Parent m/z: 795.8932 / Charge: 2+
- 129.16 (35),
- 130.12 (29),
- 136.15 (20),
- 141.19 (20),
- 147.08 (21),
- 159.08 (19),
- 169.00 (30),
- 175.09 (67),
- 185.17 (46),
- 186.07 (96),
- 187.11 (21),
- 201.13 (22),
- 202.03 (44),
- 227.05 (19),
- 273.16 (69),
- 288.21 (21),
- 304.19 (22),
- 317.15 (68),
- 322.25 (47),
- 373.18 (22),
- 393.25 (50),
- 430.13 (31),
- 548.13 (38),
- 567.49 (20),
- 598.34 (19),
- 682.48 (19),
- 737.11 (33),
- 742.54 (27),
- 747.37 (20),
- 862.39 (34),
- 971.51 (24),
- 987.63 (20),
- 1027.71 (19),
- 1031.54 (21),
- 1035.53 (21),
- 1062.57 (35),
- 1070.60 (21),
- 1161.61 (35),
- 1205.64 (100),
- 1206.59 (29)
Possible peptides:
1. ANMIVSLDGAATQDGK	confident
PTMs: none | Chemical formula: C65H111N19O25S | Precursor mass error: -0.0 ppm | Protein's organism: Mycolicibacterium smegmatis
Fragment ions: b2 = 186.07, b3 = 317.15, y5 = 548.13, y1-H2O = 129.16, y12 = 1161.61, y11 = 1062.57, y9 = 862.39, b4 = 430.13, b2-NH3 = 169.00, y1 = 147.08, y8 = 747.37, b6-H2O = 598.34

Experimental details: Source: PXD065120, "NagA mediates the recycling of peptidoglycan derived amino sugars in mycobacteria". The sample is from Mycolicibacterium smegmatis. Cells grown in 7H9 to OD600 0.8, lysed by lysozyme, bead-beating and sonication; proteins run briefly on SDS-PAGE, in-gel trypsin digestion; nanoLC on Orbitrap Fusion, HCD, label-free. The sample: material: whole cells; medium: Middlebrook 7H9; time: mid-exponential phase (OD600 0.8); genotype: wild type. Proteolysis: trypsin. These spectra were measured on Orbitrap Fusion. Fragment masses are of low resolution, good to about 0.5 m/z.